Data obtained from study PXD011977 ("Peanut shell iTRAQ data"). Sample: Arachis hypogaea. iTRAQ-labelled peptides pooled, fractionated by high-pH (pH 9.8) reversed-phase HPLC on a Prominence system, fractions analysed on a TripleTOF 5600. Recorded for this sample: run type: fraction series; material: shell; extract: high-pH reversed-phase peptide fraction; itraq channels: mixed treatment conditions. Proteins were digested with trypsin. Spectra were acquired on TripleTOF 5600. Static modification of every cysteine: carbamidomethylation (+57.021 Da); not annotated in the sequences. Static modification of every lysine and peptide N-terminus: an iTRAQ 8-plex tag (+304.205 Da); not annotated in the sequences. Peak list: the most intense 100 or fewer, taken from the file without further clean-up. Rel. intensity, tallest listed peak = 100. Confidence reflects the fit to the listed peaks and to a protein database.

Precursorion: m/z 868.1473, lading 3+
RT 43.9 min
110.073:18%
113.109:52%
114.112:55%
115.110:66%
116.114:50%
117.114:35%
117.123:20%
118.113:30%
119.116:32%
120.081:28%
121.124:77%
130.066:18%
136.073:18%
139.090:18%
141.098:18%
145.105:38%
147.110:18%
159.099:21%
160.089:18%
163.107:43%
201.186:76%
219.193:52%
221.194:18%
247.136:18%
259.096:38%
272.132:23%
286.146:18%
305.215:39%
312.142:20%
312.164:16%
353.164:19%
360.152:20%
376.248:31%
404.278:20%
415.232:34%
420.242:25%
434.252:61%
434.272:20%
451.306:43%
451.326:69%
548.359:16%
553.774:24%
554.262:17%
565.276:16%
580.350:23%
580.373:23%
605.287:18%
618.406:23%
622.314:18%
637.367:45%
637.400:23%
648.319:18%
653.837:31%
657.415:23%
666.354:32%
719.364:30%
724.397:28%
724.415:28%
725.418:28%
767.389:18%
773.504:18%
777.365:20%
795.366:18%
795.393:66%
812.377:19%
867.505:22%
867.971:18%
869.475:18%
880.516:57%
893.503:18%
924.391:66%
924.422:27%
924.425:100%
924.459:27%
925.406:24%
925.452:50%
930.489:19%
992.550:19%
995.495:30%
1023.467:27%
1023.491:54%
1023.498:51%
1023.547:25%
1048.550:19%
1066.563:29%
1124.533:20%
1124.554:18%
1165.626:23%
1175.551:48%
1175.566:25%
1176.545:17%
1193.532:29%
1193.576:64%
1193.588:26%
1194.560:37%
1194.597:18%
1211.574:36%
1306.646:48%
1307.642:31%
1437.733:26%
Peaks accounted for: 451.326 (y1 +K); 580.350 (y2 +E); 724.415 (y4 +SG); 880.516 (y6 +GV); 1066.563 (y8 +AD); 1165.626 (y9 +V); 434.252 (b1 +E); 666.354 (b3 +MT); 795.393 (b4 +E); 924.425 (b5 +E); 1023.498 (b6 +V); 1124.554 (b7 +T); 1211.574 (b8 +S); 1437.733 (b10 +IL); 1048.550 (y8-H2O); 777.365 (b4-H2O); 1193.576 (b8-H2O); 1306.646 (b9-H2O); 767.389 (a4); 995.495 (a6); 305.215 (cleaved tag); 113.109 (tag reporter); 114.112 (tag reporter); 115.110 (tag reporter); 116.114 (tag reporter); 117.114 (tag reporter); 118.113 (tag reporter); 119.116 (tag reporter); 1307.642 (b9-H2O isotope)
Likeliest peptide: EMTEEVTSILVADGVSGEK (confidence 0.99)
Modified residues: only the fixed ones
Formula: C97[13C]14H188N26[15N]2O40S
Monoisotopic mass: 2601.3669 Da
Mass error: +20.4 ppm
Explained intensity: 39%
Cleavages seen: 13 of 18
Precursor neutral mass: 2601.420 Da
Order taken from the database: M2-T3, A12-D13, G14-V15, S16-G17